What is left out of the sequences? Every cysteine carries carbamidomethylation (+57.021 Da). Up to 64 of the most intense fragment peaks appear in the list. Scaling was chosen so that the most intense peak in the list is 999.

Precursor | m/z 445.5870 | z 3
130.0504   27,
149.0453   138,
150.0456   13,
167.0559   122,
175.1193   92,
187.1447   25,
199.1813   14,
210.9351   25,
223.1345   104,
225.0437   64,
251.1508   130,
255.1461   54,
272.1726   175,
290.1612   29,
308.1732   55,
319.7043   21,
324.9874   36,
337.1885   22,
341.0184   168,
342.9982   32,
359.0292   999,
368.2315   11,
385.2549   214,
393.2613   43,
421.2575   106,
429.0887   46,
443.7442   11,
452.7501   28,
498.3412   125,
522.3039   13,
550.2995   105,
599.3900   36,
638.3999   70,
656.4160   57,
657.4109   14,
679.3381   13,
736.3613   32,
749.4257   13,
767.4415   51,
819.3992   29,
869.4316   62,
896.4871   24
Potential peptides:
#1 HLGLEEGTILPR [99%]
Modified residues: none; Chemical formula: C59H99N17O18; Calculated monoisotopic mass: 1333.7354 Da; Explained intensity: 43%; Bonds covered: 10 of 11; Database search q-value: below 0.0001; Protein: Phosphoribosylaminoimidazole-succinocarboxamide synthase (purC, Q57DR3); Species: Brucella abortus; Measured neutral mass: 1333.739 Da
Annotation:
130.0504   27 ?,
149.0453   138 ?,
150.0456   13 ?,
167.0559   122 ?,
175.1193   92 y1,
187.1447   25 ?,
199.1813   14 ?,
210.9351   25 ?,
223.1345   104 ?,
225.0437   64 ?,
251.1508   130 b2,
255.1461   54 y2-NH3,
272.1726   175 y2,
290.1612   29 b3-H2O,
308.1732   55 b3,
319.7043   21 y6-H2O++,
324.9874   36 ?,
337.1885   22 ?,
341.0184   168 ?,
342.9982   32 ?,
359.0292   999 ?,
368.2315   11 y3-NH3,
385.2549   214 y3,
393.2613   43 a4,
421.2575   106 b4,
429.0887   46 ?,
443.7442   11 ?,
452.7501   28 ?,
498.3412   125 y4,
522.3039   13 a5,
550.2995   105 b5,
599.3900   36 y5,
638.3999   70 y6-H2O,
656.4160   57 y6,
657.4109   14 ?,
679.3381   13 b6,
736.3613   32 b7,
749.4257   13 ?,
767.4415   51 y7-H2O,
819.3992   29 b8-H2O,
869.4316   62 ?,
896.4871   24 y8-H2O

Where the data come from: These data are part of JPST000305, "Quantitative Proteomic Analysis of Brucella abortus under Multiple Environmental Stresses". Sample origin: Brucella abortus. Conditions of this sample: strain: 104-M; material: cells. The proteins underwent trypsin digestion. Which instrument? Q Exactive.